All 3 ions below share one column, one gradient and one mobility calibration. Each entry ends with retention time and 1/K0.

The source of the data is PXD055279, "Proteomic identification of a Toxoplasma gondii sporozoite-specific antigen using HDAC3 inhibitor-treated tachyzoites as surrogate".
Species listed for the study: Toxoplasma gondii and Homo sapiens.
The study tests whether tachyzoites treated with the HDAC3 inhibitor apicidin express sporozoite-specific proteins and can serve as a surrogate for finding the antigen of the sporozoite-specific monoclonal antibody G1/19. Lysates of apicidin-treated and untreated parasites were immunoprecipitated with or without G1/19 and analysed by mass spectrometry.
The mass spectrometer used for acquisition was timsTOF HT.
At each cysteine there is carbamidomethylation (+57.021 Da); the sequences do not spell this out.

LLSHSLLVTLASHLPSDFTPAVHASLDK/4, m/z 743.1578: 17.3 min, 1/K0 1.024
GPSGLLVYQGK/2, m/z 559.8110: 8.2 min, 1/K0 0.916
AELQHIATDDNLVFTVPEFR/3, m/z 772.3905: 15.4 min, 1/K0 0.933